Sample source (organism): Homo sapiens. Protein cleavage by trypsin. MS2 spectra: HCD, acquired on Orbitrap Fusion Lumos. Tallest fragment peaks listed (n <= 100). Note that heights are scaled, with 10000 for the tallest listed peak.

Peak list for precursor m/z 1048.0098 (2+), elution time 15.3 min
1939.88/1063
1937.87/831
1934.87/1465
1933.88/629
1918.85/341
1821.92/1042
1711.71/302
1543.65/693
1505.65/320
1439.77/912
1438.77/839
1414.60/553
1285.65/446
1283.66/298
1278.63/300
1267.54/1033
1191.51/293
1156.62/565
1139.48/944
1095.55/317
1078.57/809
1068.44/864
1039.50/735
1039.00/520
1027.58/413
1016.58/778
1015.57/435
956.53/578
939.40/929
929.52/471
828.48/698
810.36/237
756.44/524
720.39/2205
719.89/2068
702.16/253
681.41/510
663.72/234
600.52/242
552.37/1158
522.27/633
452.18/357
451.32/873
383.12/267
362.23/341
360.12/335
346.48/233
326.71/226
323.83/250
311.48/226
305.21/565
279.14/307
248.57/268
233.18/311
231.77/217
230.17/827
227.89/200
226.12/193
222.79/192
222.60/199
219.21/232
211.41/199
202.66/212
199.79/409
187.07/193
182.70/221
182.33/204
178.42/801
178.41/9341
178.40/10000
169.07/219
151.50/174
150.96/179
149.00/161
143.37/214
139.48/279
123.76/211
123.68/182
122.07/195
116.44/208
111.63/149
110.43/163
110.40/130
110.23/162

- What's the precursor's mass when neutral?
  2094.005 Da, calculated as (m/z − 1.00728) × 2.

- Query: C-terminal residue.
  K (lysine).

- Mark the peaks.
  451.32 = y1, 552.37 = y2, 681.41 = y3, 828.48 = y4, 956.53 = y5, 1027.58 = y6, 1156.62 = y7, 1285.65 = y8, 362.23 = b1, 522.27 = b2, 810.36 = b4, 939.40 = b5, 1068.44 = b6, 1139.48 = b7, 1267.54 = b8, 1414.60 = b9, 1543.65 = b10, 1039.00 = p-H2O++, 1039.50 = p-NH3++, 305.21 = whole tag

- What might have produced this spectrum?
  (+304.21)-GC(+57.02)C(+57.02)QEEAQFETK(+304.21) - confident